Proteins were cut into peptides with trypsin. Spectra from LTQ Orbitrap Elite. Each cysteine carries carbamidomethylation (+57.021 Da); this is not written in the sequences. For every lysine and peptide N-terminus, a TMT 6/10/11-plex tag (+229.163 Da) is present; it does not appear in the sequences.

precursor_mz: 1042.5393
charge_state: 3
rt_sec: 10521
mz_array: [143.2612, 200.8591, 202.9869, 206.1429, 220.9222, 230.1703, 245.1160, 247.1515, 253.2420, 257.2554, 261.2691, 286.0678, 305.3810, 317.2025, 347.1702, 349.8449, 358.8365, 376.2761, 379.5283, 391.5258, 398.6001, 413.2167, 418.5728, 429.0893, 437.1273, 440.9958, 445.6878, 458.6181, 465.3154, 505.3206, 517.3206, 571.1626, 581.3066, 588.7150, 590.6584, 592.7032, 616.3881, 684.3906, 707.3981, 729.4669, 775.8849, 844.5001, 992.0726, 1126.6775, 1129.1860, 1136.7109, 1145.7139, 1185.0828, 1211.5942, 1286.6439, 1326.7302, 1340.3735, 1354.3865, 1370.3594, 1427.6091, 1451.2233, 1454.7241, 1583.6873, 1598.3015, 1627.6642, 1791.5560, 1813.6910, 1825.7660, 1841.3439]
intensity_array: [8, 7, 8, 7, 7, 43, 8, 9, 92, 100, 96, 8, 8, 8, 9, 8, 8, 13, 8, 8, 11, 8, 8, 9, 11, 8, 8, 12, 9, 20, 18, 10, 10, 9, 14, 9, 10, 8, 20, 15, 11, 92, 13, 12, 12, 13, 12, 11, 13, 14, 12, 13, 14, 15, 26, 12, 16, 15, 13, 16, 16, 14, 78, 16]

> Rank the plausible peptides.
SSIVLDVKPWDDETDMEAMEK (prob. 99%)

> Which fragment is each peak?
whole tag at 230.1703, b1 at 317.2025, y1 at 376.2761, y2 at 505.3206, b3 at 517.3206, b4 at 616.3881, y4 at 707.3981, b5 at 729.4669, b6 at 844.5001, y10 at 1427.6091, y13 at 1825.7660

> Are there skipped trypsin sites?
None present.

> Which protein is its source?
Elongation factor 1-beta (MGAL_10B089654, A0A8B6H785), residues 160 to 180.